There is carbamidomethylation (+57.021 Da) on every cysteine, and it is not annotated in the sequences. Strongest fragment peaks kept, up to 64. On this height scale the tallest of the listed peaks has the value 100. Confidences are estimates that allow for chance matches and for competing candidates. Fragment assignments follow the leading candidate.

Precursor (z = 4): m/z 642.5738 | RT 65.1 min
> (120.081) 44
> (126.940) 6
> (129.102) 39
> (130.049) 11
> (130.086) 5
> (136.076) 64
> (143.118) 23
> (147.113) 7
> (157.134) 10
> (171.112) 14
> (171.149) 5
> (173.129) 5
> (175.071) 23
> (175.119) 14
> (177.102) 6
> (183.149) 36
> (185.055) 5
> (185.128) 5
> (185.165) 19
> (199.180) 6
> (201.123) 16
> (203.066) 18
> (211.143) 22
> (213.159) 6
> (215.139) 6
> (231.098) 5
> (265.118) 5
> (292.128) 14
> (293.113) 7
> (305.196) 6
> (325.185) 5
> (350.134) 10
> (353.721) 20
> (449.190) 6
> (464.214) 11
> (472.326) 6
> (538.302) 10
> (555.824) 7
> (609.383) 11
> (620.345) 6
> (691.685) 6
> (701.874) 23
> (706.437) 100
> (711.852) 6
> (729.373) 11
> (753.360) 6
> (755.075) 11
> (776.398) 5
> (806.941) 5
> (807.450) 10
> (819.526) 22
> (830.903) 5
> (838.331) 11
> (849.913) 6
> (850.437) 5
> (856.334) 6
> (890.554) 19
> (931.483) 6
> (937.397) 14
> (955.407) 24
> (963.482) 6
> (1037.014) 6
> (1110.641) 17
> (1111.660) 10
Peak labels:
y1 175.119
y4 472.326
y5 609.383
y5++ 305.196
y6 706.437
y6++ 353.721
y7 819.526
y8 890.554
y10 1110.641
y10++ 555.824
y11++ 620.345
y12++ 701.874
y14++ 806.941
y14+++ 538.302
b2 203.066
b9 856.334
b10 955.407
b2-H2O 185.055
b9-H2O 838.331
b10-H2O 937.397
a2 175.071
internal AL-CO 157.134
internal TV-CO 173.129
internal PI-CO 183.149
internal AL 185.128
internal TV 201.123
internal PI 211.143
internal YE-CO 265.118
internal GYA 292.128
internal YE 293.113
internal YEG 350.134
imm Y 136.076
y14++ isotope 807.450
Best hit: DSGDGVSHTVPIYEGYALPHAILR
Conf.: about even
Lower-ranked matches: DSGDGVSHTVPIYEGYALPHAIIR, about even

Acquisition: Proteins were subjected to digestion with trypsin. The fragments were produced by HCD.